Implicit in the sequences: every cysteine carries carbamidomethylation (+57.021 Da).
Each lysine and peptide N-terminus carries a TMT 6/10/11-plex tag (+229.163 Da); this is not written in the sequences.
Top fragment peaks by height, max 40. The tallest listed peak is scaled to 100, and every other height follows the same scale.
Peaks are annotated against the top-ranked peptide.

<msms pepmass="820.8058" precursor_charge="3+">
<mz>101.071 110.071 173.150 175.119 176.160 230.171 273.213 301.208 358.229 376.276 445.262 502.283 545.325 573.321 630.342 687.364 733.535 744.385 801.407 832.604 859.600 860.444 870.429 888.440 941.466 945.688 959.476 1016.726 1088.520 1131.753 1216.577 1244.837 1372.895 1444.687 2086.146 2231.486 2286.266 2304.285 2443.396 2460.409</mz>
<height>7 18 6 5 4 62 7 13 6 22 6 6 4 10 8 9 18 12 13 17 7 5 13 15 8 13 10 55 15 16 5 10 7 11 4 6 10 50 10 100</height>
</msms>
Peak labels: y1 = 376.276, y2 = 733.535, y3 = 832.604, y4 = 945.688, y5 = 1016.726, y6 = 1131.753, y7 = 1244.837, y8 = 1372.895, b1 = 301.208, b2 = 358.229, b3 = 445.262, b4 = 502.283, b5 = 573.321, b6 = 630.342, b7 = 687.364, b8 = 744.385, b9 = 801.407, b10 = 888.440, b11 = 959.476, b12 = 1088.520, b13 = 1216.577, b15 = 1444.687, y18-17 = 2086.146, b10-18 = 870.429, b11-18 = 941.466, a1 = 273.213, a5 = 545.325, a10 = 860.444, p = 2460.409, imm(Q) = 101.071, whole tag = 230.171
Candidate: AGSGAGGGGSAEQLDALVKK, 0.99
Formula: C97[13C]12H185N26[15N]3O34
Calculated mass: 2459.3952 Da
Error: +0.1 ppm
Intensity explained: 81%
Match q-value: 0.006
From protein: Glutaredoxin-related protein 5, mitochondrial (GLRX5, Q86SX6)
Position in protein: 32-51
Species: Homo sapiens
Neutral mass: 2459.396 Da

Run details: The origin of the sample is Homo sapiens. Recorded for this sample: strain: iPSC line with NKX2-1 GFP and SFTPC tdTomato reporters; material: iPSC-derived alveolar epithelial type 2 cells; genotype: doxycycline-inducible KRAS G12D in AAVS1; extract: whole proteome; tmt mix: doxycycline vs vehicle. Proteolysis: trypsin. The measurements were made on Q Exactive HF-X. Charge deconvolution was applied to those fragments whose charge was readable.